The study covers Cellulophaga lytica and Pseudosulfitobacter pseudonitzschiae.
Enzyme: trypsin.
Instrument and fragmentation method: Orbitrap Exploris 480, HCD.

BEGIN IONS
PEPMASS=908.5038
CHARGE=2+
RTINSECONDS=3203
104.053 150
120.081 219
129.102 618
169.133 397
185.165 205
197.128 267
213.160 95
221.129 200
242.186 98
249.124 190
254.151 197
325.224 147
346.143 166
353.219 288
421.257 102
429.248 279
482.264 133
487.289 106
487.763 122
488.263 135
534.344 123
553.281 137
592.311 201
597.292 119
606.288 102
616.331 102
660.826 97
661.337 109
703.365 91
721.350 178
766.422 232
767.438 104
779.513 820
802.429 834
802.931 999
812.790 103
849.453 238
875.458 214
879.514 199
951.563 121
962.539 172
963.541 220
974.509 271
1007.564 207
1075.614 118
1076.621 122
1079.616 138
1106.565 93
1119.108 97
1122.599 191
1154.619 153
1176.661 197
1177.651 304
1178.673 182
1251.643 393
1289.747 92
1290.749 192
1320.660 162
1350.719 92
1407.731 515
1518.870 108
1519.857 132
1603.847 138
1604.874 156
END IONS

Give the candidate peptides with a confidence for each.
VIPVGVEDQIMTLFVR
How sure: 0.99
Alternative assignments: none close

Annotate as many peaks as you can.
104.05  M immonium
120.08  F immonium
185.17  a2
213.16  b2
254.15  internal-PVG
353.22  internal-PVGV
421.26  y3
482.26  internal-PVGVE
534.34  y4
597.29  internal-PVGVED
766.42  y6
802.43  y14++
802.93  y14++ iso1
879.51  y7
1007.56  y8
1122.60  y9
1251.64  y10
1350.72  y11
1407.73  y12
1603.85  y14

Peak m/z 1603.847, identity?
The peak at m/z 1603.847 belongs to y14, i.e. the last 14 residues (PVGVEDQIMTLFVR), charge 1+.